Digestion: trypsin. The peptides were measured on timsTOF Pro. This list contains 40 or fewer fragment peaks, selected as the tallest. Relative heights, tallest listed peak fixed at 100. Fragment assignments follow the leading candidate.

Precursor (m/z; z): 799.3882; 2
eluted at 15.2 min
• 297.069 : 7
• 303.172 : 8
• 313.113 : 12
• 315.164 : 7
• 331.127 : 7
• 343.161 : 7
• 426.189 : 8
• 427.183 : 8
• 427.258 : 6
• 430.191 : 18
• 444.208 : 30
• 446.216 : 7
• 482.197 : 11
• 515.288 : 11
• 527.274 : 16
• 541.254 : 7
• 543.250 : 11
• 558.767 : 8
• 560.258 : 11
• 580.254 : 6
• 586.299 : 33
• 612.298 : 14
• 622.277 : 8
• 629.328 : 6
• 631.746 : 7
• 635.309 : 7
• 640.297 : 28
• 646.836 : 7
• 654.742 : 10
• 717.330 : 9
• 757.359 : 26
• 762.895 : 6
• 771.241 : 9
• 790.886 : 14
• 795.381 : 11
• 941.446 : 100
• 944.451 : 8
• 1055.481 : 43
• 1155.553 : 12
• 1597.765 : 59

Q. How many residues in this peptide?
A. Residues: 15.

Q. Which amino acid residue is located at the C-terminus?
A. Glutamine, symbol Q.

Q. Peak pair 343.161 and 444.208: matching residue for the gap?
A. The spacing comes out at 101.047. That corresponds to threonine (T), residue mass 101.048.

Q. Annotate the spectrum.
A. 303.172: y2, 313.113: internal DNT-H2O, 315.164: a3, 331.127: internal DNT, 343.161: b3, 427.183: b4-NH3, 430.191: internal DNTV, 444.208: b4, 586.299: y5, 640.297: b6-NH3, 717.330: b14-H2O++, 757.359: y7, 941.446: y9, 1055.481: y10, 1597.765: parent

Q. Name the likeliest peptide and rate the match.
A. IDNTVNPSGNPADRQ
Assignment confidence: 99%

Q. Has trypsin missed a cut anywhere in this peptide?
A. Missed cleavage count: 1; located after R14.

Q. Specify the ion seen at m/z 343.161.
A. The ion b3 accounts for m/z 343.161: the first 3 residues (IDN), charge 1+.

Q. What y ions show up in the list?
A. y2, y5, y7, y9 and y10.